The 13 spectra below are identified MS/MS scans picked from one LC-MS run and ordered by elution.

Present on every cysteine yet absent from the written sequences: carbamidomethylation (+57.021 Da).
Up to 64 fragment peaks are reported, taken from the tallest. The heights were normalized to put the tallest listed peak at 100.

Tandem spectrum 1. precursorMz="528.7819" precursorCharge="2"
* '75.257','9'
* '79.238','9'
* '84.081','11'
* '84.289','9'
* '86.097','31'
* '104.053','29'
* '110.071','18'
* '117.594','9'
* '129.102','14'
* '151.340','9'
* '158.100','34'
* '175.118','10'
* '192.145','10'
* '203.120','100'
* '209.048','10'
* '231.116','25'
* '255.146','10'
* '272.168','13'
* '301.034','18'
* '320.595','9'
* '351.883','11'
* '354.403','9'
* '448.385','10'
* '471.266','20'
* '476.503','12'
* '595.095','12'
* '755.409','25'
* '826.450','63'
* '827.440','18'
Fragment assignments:
175.118 y1 +R
272.168 y2 +P
471.266 y5 +GAA
755.409 y9
826.450 y10 +A
231.116 b2 +MV
255.146 y2-17
203.120 a2
86.097 immonium L/I
104.053 immonium M
Matches:
1. MVAGGGLGAAPR	90%

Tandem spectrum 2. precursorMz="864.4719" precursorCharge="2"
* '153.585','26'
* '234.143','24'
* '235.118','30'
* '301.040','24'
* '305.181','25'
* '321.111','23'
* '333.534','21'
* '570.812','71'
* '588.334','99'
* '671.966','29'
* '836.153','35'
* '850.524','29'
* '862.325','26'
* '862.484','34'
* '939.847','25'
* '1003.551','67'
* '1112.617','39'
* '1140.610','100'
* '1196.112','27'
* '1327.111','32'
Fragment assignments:
234.143 y2 +SK
305.181 y3 +A
588.334 y6 +PSV
1003.551 b9
1140.610 b10 +H
570.812 b10^2
1112.617 a10
235.118 internal-HP
Matches:
1. AIYRGESLIHPSVASK	90%

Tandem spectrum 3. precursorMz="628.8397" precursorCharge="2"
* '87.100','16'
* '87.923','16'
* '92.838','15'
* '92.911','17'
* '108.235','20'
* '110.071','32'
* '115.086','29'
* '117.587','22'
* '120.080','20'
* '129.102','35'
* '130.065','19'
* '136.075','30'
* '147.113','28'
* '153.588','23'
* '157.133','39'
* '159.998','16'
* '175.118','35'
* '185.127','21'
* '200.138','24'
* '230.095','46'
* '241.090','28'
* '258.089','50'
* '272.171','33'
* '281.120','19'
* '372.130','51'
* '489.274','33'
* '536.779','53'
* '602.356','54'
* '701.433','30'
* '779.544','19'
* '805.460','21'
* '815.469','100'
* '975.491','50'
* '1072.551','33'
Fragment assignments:
175.118 y1 +R
489.274 y4 +ISN
602.356 y5 +L
701.433 y6 +V
815.469 y7 +N
975.491 y8 +C
1072.551 y9 +P
536.779 y9^2
185.127 b2 +IA
157.133 a2
230.095 internal-PC-28
258.089 internal-PC
372.130 internal-PCN
Matches:
1. IAPCNVLISNR	99%

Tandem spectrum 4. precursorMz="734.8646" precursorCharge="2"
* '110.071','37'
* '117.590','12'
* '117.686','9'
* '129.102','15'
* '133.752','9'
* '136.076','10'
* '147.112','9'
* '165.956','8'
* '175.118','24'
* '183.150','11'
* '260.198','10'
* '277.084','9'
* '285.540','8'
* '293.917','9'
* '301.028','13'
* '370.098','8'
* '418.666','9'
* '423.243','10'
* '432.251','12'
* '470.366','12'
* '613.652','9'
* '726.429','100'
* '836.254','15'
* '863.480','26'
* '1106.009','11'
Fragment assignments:
175.118 y1 +R
726.429 y6
863.480 y7 +H
432.251 y7^2
277.084 b2 +M(+15.99)E
110.071 immonium H
Matches:
1. M(+15.99)EESIHPPMIIR	90%

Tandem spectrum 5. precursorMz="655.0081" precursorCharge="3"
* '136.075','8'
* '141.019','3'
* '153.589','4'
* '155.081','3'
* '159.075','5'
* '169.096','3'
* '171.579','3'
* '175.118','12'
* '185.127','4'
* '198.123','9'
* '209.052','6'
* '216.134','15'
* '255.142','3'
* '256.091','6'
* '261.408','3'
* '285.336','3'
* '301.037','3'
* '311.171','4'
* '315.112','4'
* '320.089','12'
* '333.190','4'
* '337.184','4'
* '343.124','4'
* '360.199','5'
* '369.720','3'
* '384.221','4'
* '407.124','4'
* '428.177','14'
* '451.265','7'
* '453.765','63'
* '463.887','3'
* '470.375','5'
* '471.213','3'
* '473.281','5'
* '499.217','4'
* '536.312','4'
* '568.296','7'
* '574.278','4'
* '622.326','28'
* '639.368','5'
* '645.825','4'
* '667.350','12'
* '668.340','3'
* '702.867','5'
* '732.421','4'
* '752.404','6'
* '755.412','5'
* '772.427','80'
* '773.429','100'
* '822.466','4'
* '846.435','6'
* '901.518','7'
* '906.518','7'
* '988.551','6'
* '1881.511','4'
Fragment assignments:
175.118 y1 +R
639.368 y5
369.720 y6^2 +V
906.518 y8 +PA
453.765 y8^2
667.350 y13^2
702.867 y14^2 +A
752.404 y15^2 +V
846.435 y17^2 +GM
159.075 b2 +SA
311.171 b4-18
428.177 internal-PGSAD
Matches:
1. SALGMVAPGSADPAVPPNRR	90%

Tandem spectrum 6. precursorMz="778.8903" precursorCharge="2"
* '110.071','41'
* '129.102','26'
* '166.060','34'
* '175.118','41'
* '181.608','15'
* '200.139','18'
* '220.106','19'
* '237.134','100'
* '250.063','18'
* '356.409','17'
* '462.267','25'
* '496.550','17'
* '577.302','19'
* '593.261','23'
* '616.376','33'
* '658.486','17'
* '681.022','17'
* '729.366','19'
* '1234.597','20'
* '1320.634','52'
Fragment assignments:
175.118 y1 +R
616.376 y6
729.366 y14^2
237.134 b2 +VH
110.071 immonium H
Matches:
1. VHSGCLTADALGSLR	90%

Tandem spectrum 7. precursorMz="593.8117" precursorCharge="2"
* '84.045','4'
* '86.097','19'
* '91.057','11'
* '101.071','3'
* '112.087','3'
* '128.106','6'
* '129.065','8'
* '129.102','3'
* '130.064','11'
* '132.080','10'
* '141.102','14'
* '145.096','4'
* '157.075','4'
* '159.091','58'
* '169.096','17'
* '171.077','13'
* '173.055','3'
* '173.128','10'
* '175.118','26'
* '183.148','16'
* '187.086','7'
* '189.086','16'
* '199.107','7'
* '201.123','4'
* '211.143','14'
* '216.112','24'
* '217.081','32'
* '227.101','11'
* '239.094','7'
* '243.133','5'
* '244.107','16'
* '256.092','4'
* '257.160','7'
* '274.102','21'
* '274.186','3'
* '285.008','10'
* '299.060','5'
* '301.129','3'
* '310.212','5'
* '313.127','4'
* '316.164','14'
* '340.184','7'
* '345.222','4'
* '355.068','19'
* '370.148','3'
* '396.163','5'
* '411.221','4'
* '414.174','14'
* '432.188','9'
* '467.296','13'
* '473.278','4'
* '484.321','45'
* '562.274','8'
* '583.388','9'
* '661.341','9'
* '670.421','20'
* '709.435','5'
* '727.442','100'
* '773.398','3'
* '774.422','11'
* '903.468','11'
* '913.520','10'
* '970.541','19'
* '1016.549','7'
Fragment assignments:
175.118 y1 +R
274.186 y2 +V
484.321 y4 +PI
583.388 y5 +V
670.421 y6 +S
727.442 y7 +G
913.520 y8 +W
970.541 y9 +G
217.081 b2 +TD
274.102 b3 +G
257.160 y2-17
467.296 y4-17
709.435 y7-18
256.092 b3-18
189.086 a2
173.055 internal-DG
183.148 internal-PI-28
211.143 internal-PI
216.112 internal-GW-28
244.107 internal-GW
301.129 internal-GWG
310.212 internal-VPI
86.097 immonium L/I
112.087 immonium R-17
159.091 immonium W
Matches:
1. TDGWGSVPIVR	99%

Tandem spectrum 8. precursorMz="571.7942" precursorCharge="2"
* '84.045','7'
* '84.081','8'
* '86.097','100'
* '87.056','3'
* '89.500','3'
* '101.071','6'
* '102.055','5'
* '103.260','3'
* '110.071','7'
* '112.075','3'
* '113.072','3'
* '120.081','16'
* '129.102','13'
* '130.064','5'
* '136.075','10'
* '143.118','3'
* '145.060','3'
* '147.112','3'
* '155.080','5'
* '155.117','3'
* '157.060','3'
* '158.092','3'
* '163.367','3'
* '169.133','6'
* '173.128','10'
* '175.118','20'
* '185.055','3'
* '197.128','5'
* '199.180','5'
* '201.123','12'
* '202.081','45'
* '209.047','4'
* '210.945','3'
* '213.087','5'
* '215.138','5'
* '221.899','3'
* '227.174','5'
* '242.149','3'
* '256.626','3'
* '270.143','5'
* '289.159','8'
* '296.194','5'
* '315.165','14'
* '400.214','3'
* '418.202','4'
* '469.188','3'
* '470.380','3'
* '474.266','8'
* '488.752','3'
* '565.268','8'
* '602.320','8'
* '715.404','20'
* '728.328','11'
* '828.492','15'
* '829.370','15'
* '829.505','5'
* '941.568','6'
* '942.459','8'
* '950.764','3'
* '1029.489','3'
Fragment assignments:
175.118 y1 +R
289.159 y2 +N
418.202 y3 +E
565.268 y4 +F
728.328 y5 +Y
829.370 y6 +T
942.459 y7 +I
1029.489 y8 +S
201.123 b2 +LS
158.092 y1-17
296.194 b3-18
173.128 a2
197.128 internal-IT-18
215.138 internal-IT
84.045 immonium E-18
86.097 immonium L/I
87.056 immonium N
102.055 immonium E
120.081 immonium F
136.075 immonium Y
Matches:
1. LSITYFENR	99%
Probably co-isolated: SNILLQGLER, 2+, precursor 571.83. Ions: b2 202.081, b3 315.165, y4 474.266, y5 602.320, y6 715.404, y7 828.492, y8 941.568

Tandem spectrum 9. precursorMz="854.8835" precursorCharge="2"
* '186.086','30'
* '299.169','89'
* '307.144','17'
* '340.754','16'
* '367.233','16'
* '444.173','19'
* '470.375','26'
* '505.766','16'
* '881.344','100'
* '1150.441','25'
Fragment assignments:
307.144 y2 +CK
881.344 y8
1150.441 y11 +GPD
186.086 b2 +QG
299.169 b3 +L
444.173 internal-PSSGD
Matches:
1. QGLLFGPDPSSGDMCK	90%

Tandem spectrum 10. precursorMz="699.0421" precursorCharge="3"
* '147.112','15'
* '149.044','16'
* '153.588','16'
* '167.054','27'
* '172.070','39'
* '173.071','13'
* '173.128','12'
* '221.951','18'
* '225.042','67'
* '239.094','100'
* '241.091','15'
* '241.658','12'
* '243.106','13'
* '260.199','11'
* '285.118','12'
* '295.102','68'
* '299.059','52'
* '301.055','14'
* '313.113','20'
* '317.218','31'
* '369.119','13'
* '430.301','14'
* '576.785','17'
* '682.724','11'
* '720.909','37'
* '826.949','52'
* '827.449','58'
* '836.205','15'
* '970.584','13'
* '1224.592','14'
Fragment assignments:
147.112 y1 +K
260.199 y2 +L
317.218 y3 +G
430.301 y4 +I
720.909 y14^2
826.949 y16^2 +PD
172.070 b2 +GN
243.106 b3 +A
313.113 b4-17
827.449 y16^2+i
Matches:
1. GNASLPDGLREQVEAGAIGLK	90%

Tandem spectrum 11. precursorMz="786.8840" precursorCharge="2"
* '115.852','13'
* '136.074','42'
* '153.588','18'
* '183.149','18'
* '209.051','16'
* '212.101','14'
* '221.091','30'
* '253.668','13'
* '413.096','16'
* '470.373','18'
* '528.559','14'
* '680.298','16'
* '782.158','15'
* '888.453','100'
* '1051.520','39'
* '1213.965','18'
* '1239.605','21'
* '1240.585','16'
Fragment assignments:
888.453 y7
1051.520 y8 +Y
1239.605 y10 +ST
221.091 b2 +YG
136.074 immonium Y
Matches:
1. YGISTYPIWSETR	90%

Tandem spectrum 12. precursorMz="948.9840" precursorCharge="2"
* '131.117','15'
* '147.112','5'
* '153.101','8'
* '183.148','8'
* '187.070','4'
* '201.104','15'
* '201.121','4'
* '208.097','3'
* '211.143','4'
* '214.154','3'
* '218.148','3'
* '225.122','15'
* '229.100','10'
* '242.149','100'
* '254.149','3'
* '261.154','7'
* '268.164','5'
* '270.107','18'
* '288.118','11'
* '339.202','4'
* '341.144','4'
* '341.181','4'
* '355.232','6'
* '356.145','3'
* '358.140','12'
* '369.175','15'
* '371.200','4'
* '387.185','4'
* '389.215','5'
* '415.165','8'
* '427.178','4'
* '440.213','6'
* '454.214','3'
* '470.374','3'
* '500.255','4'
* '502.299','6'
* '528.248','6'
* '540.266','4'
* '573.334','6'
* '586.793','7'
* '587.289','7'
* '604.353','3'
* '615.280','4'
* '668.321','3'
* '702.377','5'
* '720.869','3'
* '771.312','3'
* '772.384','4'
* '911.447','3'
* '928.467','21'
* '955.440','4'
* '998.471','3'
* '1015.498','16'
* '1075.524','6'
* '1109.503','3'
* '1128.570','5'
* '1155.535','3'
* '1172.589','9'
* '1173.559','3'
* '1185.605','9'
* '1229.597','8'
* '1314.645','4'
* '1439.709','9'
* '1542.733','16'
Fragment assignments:
147.112 y1 +K
261.154 y2 +N
389.215 y3 +Q
502.299 y4 +L
573.334 y5 +A
702.377 y6 +E
928.467 y8 +PE
1015.498 y9 +S
1185.605 y11 +GL
1314.645 y12 +E
1542.733 y14 +PM
242.149 b2 +LQ
355.232 b3 +I
371.200 y3-18
911.447 y8-17
998.471 y9-17
225.122 b2-17
214.154 a2
183.148 internal-IP-28
187.070 internal-EG
201.104 internal-PM-28
201.121 internal-LS
211.143 internal-IP
229.100 internal-PM
339.202 internal-QIP
356.145 internal-PEE
358.140 internal-PME
387.185 internal-EGLS
415.165 internal-PMEG
427.178 internal-PEEA
528.248 internal-PMEGL
540.266 internal-PEEAL
615.280 internal-PMEGLS
668.321 internal-PEEALQ
Matches:
1. LQIPMEGLSPEEALQNK	99%

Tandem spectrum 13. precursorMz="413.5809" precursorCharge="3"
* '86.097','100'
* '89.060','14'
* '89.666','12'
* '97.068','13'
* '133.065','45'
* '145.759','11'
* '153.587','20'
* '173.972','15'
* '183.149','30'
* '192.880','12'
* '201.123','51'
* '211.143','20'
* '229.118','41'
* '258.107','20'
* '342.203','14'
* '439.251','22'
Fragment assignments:
229.118 b2 +DL
342.203 b3 +L
439.251 b4 +P
201.123 a2
183.149 internal-LP-28
211.143 internal-LP
258.107 internal-EQ
86.097 immonium L/I
Matches:
1. DLLPILEQVAK	90%

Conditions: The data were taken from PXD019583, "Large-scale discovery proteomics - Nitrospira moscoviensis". Sample from Nitrospira moscoviensis. The sample: run type: fraction series; strain: M-1; genome: NZ_CP011801.1; material: cells; medium: NOB mineral salts medium with nitrite; setting: membrane bioreactor, steady state; extract: soluble protein fraction, high pH reversed-phase fractionated; fraction: high pH fraction 5. The digesting enzyme was trypsin. Analysis was carried out on Q Exactive.